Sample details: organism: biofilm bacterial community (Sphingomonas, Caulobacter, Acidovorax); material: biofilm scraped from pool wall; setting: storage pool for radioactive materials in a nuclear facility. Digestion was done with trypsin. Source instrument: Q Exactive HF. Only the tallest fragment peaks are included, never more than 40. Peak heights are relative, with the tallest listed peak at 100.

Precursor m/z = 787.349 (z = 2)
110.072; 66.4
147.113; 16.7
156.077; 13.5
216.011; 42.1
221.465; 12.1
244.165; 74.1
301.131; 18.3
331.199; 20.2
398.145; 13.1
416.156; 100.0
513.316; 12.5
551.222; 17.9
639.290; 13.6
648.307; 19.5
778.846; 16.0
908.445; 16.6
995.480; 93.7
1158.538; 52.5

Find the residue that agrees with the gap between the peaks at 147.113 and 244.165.
The observed gap, 97.052, agrees with the residue mass of proline (P), 97.053.

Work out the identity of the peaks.
147.113 [y1] | 244.165 [y2] | 331.199 [y3] | 908.445 [y9] | 995.480 [y10] | 1158.538 [y11] | 648.307 [y12 2+] | 416.156 [b3] | 639.290 [y12-H2O 2+] | 398.145 [b3-H2O] | 778.846 [precursor-NH3 2+] | 301.131 [int HY] | 110.072 [H immonium]

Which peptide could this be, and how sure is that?
YDHYSSGQSAFSPK - 99%